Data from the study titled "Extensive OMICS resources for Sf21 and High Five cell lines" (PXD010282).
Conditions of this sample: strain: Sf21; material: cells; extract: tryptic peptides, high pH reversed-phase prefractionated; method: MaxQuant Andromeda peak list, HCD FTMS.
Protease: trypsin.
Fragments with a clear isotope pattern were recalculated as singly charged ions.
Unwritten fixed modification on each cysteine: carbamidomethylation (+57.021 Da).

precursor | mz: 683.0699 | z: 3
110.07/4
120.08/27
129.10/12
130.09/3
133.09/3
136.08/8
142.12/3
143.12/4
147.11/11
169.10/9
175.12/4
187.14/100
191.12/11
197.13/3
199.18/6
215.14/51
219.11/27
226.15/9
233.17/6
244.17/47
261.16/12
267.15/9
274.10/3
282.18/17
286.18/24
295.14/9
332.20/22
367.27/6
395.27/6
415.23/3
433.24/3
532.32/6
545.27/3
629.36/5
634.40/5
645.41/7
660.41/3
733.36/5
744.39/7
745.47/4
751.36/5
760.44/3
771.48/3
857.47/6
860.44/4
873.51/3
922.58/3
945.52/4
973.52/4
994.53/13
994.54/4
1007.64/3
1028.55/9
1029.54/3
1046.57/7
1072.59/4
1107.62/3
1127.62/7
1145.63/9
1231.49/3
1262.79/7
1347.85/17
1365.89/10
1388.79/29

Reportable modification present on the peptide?
Nope.

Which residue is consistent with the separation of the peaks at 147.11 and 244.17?
The residue matching the gap of 97.06 is proline (P), residue mass 97.05.

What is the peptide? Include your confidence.
TLAFLLPALIHIDGQTVPK (secure)

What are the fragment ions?
a2 187.14
b2 215.14
y2 244.17
y13 1388.79
immonium F 120.08
AF internal 219.11
b3 286.18
LAF internal 332.20
LPA internal 282.18
y9 994.53
y1-18 129.10
FL internal 261.16
y1 147.11
AF-28 internal 191.12
PA internal 169.10
y2-18 226.15
y7 744.39
PALIHI internal 645.41
LLPA internal 395.27
y8 857.47
FL-28 internal 233.17
PALIH internal 532.32
y6 629.36
immonium H 110.07
y10 1107.62
y1-17 130.09
b4 433.24
b4-18 415.23
b2-18 197.13
b9-18 922.58

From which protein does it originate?
RNA helicase (LOC118281703, A0A9R0DKA0, Spodoptera frugiperda), residues 312 to 330; it is shared, with other genes numbering 1.